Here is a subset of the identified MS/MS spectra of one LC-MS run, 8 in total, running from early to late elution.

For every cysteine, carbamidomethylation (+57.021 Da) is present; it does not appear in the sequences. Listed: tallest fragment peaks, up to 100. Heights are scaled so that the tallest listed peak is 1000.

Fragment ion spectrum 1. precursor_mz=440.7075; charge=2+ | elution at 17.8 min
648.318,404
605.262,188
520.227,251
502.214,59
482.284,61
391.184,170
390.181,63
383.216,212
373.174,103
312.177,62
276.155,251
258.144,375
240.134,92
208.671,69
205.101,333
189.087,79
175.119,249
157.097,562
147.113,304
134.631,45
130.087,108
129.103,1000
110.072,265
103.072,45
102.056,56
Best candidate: TMKEDEK [0.99]
Ions assigned:
mz,ion
102.056,imm E
129.103,y1-H2O
130.087,y1-NH3
147.113,y1
205.101,a2
258.144,y2-H2O
276.155,y2
373.174,y3-H2O
390.181,y6++
391.184,y3
502.214,y4-H2O
520.227,y4
605.262,b5
648.318,y5

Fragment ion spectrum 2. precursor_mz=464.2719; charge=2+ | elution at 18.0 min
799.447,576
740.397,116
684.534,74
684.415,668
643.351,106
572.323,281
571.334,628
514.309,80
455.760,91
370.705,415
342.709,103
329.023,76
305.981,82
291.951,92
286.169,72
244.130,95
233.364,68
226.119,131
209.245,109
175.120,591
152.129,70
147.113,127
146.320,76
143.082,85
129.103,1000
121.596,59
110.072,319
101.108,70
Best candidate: KDIGPNKR [0.99]
Ions assigned:
mz,ion
101.108,a1
175.120,y1
226.119,b2-H2O
244.130,b2
286.169,y5++
342.709,y6++
455.760,prec-NH3++
514.309,y4
571.334,y5
684.415,y6
799.447,y7

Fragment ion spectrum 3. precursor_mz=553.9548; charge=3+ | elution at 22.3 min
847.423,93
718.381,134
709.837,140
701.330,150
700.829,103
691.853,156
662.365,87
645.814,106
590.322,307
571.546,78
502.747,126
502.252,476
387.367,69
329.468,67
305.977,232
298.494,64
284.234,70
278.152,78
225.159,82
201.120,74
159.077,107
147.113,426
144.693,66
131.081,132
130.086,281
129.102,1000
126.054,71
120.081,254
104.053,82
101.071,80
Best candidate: KLQGTEPRPSSSNMK [0.90]
Ions assigned:
mz,ion
101.071,imm Q
104.053,imm M
129.102,y1-H2O
130.086,y1-NH3
131.081,internal GT-CO
147.113,y1
159.077,internal GT
225.159,b2-NH3
278.152,y2
502.252,y9++
645.814,y12++
691.853,b13++
700.829,y13-H2O++
701.330,y13-NH3++
709.837,y13++

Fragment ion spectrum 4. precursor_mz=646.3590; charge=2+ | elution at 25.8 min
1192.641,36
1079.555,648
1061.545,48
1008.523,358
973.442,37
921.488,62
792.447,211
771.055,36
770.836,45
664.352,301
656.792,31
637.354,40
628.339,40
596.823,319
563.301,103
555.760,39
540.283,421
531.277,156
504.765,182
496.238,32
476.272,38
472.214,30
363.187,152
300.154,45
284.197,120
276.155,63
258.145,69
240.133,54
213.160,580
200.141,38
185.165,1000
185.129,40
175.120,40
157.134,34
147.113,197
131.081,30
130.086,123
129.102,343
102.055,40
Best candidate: VLASEKTSLSEK [0.99]
Ions assigned:
mz,ion
102.055,imm E
129.102,y1-H2O
130.086,y1-NH3
147.113,y1
157.134,internal LA-CO
185.129,internal LA
185.165,a2
213.160,b2
258.145,y2-H2O
276.155,y2
284.197,b3
363.187,y3
476.272,y4
504.765,y9++
531.277,y10-H2O++
540.283,y10++
563.301,y5
596.823,y11++
637.354,prec-H2O++
664.352,y6
792.447,y7
921.488,y8
1008.523,y9
1061.545,y10-H2O
1079.555,y10
1192.641,y11

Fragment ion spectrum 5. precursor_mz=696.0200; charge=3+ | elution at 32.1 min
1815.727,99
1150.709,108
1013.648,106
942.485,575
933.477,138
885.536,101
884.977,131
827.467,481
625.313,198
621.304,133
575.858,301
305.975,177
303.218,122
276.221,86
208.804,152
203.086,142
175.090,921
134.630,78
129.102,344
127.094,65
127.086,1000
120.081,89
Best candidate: AMDDSSVTEHQKVELLRK [0.90]
Ions assigned:
mz,ion
129.102,y1-H2O
175.090,a2
203.086,b2
303.218,y2
575.858,y9++
827.467,y14++
884.977,y15++
933.477,y16-H2O++
942.485,y16++
1013.648,y8
1150.709,y9

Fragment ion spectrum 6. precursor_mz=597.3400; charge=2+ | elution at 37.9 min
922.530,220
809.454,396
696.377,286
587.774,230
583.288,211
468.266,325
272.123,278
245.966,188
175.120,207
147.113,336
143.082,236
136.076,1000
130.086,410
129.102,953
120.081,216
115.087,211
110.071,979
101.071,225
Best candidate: AAELLLDHGVR [0.90]
Ions assigned:
mz,ion
110.071,imm H
115.087,a2
143.082,b2
175.120,y1
272.123,b3
468.266,y4
583.288,y5
696.377,y6
809.454,y7
922.530,y8

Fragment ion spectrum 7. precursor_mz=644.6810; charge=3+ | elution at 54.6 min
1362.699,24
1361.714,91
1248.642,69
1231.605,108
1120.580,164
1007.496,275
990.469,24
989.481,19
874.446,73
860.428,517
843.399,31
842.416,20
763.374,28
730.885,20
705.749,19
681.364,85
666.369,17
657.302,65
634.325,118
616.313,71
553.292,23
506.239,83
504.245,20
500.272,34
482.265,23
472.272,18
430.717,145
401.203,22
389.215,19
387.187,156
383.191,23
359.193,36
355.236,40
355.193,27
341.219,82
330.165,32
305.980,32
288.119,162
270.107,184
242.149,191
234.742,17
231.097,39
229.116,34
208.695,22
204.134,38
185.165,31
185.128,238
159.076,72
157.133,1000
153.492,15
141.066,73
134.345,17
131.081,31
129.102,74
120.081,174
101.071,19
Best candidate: ALGTEVIQLFPEKGNMGK [0.99]
Ions assigned:
mz,ion
101.071,imm Q
120.081,imm F
129.102,y1-H2O
131.081,internal GT-CO
141.066,internal GT-H2O
157.133,a2
159.076,internal GT
185.128,b2
204.134,y2
229.116,internal EV
231.097,internal TE
242.149,b3
270.107,internal GTE-H2O
288.119,internal GTE
330.165,internal TEV
341.219,internal VIQ
355.236,internal IQL
387.187,internal GTEV
389.215,internal QLF
401.203,internal LGTE
430.717,y8++
504.245,y9++
506.239,y5
553.292,b6-H2O
616.313,y11-NH3++
634.325,y6
657.302,internal PEKGNM
681.364,y12++
763.374,y7
842.416,y8-H2O
843.399,y8-NH3
860.428,y8
874.446,y16++
989.481,y9-H2O
990.469,y9-NH3
1007.496,y9
1120.580,y10
1231.605,y11-NH3
1248.642,y11
1361.714,y12

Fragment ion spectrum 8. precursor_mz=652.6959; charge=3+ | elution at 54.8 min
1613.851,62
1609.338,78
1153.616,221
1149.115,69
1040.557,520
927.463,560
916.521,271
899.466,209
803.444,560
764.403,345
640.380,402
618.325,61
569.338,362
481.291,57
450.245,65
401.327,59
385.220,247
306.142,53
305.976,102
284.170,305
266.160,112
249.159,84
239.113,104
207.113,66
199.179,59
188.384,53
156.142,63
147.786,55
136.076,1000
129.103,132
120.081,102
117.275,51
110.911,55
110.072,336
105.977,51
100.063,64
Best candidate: GIVHTQAGYLLYAALTHK [0.90]
Ions assigned:
mz,ion
110.072,imm H
129.103,y1-H2O
136.076,imm Y
239.113,internal HT
266.160,y2-H2O
284.170,y2
306.142,internal YAA
385.220,y3
450.245,y8-NH3++
569.338,y5
618.325,b6-H2O
640.380,y6
764.403,b8
803.444,y7
899.466,a9
916.521,y8
927.463,b9
1040.557,b10
1153.616,b11

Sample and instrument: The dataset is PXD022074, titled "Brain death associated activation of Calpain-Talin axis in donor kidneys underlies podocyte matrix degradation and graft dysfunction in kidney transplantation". Biological source: Homo sapiens. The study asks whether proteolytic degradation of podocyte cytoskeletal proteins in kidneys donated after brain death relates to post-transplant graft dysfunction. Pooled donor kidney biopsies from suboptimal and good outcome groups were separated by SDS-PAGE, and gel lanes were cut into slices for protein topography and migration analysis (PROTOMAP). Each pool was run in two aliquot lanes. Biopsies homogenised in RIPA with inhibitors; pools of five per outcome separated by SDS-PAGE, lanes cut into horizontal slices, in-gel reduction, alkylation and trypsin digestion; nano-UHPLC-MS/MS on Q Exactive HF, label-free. Experimental condition: run type: fraction series; material: kidney cortex biopsy, pooled; fraction: gel slice 11. Digested with trypsin. The measurements were made on Q Exactive HF.